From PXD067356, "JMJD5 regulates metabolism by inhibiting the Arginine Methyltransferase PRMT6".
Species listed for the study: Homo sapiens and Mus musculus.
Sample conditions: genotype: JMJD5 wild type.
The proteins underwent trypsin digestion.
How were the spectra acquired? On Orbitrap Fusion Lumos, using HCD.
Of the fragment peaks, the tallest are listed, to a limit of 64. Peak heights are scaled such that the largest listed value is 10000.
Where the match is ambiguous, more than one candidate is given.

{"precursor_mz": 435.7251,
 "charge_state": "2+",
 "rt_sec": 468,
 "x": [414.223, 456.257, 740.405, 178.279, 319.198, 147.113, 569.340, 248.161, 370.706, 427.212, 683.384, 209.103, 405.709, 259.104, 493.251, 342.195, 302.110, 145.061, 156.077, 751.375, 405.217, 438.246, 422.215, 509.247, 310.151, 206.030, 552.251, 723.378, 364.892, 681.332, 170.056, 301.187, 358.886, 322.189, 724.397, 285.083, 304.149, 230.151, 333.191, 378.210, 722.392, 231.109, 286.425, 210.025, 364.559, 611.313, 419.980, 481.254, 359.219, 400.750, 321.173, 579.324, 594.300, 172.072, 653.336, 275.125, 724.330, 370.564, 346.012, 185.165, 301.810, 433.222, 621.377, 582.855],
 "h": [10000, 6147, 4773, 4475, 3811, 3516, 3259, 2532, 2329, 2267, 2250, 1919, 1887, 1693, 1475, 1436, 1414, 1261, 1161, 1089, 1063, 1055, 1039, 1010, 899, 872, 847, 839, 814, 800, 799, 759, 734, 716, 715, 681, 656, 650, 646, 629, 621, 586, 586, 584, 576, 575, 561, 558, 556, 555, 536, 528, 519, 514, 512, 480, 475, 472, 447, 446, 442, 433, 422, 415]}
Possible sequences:
1. [Carbamyl]-SGNIHATK [very likely, 90%]
PTMs: carbamylation on the N-terminus | Theoretical neutral mass: 869.4355 Da | Share of listed intensity explained: 52% | Backbone bonds with an ion: 7 of 7 | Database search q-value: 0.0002 | Measured neutral mass: 869.436 Da
Ion assignments: y1 (147.113); y2 (248.161); y3 (319.198); y4 (456.257); y5 (569.340); y6 (683.384); y6^2 (342.195); y7 (740.405); y7^2 (370.706); b3 (302.110); b5 (552.251); y2-H2O (230.151); y3-H2O (301.187); y4-H2O (438.246); y6-H2O^2 (333.191); y7-H2O (722.392); y7-NH3 (723.378); b2-H2O (170.056); b3-NH3 (285.083); parent-NH3^2 (427.212); int. GN (172.072); int. HA (209.103); int. HAT (310.151); int. IHA (322.189); int. GNIH (422.215)